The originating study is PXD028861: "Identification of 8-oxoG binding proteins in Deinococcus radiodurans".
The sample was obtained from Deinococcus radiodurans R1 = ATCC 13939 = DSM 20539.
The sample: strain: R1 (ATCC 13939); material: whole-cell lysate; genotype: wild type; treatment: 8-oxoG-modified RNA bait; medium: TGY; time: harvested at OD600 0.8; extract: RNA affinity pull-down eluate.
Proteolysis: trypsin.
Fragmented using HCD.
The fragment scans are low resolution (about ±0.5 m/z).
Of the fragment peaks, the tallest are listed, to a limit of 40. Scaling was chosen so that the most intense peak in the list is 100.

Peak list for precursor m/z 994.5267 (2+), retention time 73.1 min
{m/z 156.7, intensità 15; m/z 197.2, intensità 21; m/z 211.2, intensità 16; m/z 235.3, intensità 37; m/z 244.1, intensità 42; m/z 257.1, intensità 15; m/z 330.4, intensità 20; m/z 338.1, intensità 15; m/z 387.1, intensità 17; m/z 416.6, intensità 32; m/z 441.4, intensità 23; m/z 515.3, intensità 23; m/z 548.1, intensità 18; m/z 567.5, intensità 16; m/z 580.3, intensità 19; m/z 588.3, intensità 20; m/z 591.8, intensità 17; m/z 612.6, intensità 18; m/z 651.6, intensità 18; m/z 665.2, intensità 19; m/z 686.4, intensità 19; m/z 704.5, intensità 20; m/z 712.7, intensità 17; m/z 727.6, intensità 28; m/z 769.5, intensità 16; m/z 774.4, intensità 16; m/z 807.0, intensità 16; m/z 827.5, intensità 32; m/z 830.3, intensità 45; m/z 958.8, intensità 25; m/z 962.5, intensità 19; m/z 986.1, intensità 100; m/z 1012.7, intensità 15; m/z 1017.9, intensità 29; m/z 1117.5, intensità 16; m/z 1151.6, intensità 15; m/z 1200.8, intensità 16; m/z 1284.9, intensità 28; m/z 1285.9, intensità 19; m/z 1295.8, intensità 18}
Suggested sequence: HPLIENPVANDIQLGETK
Certainty: 60%
Annotation: {"235.3": "b2", "1017.9": "y9", "1284.9": "y12", "330.4": "b3-H2O", "704.5": "b6", "1285.9": "y12 isotope", "686.4": "b6-H2O", "1295.8": "b12-H2O", "1200.8": "b11"}